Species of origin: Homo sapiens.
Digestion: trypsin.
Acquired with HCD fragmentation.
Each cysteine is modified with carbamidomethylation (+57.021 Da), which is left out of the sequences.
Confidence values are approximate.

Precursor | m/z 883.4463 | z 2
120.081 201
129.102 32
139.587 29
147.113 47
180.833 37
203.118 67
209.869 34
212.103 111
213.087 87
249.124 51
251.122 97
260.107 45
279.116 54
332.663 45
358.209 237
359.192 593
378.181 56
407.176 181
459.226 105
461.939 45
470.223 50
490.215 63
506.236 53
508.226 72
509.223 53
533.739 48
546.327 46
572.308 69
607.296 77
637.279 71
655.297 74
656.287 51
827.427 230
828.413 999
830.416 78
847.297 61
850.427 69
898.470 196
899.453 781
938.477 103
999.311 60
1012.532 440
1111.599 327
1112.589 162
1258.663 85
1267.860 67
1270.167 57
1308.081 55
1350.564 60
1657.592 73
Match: FMQTFVLAPEGSVPN[+0.9840]K
Match probability: 0.99
Modified residues: deamidation on N15 | Formula: C81H124N18O24S | Calculated monoisotopic mass: 1764.8757 Da | Precursor mass error: +1.4 ppm | Share of listed intensity explained: 67% | Source protein: Ras GTPase-activating protein-binding protein 2 (G3BP2, Q9UN86) | Position in protein: 108-123 | Protein's organism: Homo sapiens | Neutral mass: 1764.878 Da | Order taken from the database: F1-M2, P9-V13, P14-N15
Marked peaks:
147.113	y1
359.192	y3
828.413	y8
899.453	y9
1012.532	y10
1111.599	y11
1258.663	y12
279.116	b2
407.176	b3
508.226	b4
655.297	b5
938.477	b8
129.102	y1-18
490.215	b4-18
637.279	b5-18
850.427	b7-17
251.122	a2
213.087	int. PN[+0.9840]
249.124	int. TF
260.107	int. MQ
470.223	int. PEGSV
120.081	Imm-F